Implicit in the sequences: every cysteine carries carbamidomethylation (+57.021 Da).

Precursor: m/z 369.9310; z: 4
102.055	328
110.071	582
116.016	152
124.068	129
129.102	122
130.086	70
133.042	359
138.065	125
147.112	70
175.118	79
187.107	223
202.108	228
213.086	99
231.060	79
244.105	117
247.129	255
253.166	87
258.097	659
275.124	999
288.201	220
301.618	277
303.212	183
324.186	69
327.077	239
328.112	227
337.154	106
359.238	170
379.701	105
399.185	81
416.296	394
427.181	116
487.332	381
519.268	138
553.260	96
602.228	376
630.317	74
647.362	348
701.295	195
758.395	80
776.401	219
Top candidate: HHPDDVECALRK - 99%
Elemental formula: C61H97N21O20S
Monoisotopic mass: 1475.6939 Da
Precursor error: +0.6 ppm
Species: Xenopus tropicalis
Precursor neutral mass: 1475.695 Da
Residues whose order the peaks leave open: none
Ion assignments:
102.055,imm. E
110.071,imm. H
129.102,y1-H2O
130.086,y1-NH3
133.042,imm. C(cam)
138.065,b2²⁺
147.112,y1
213.086,int. PD
231.060,int. DD
244.105,b4²⁺
247.129,a2
275.124,b2
301.618,b5²⁺
303.212,y2
324.186,y5²⁺
328.112,int. PDD
379.701,y6-H2O²⁺
416.296,y3
427.181,int. PDDV
487.332,y4
553.260,y9²⁺
602.228,b5
647.362,y5
701.295,b6
758.395,y6-H2O
776.401,y6

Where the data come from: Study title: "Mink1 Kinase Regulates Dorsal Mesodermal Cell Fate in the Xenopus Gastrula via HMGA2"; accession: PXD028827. Derived from Xenopus tropicalis. Sample details: material: whole embryo lysate, soluble fraction; genotype: wild type; treatment: uninjected control; time: stage 10. MS used: LTQ Orbitrap Elite.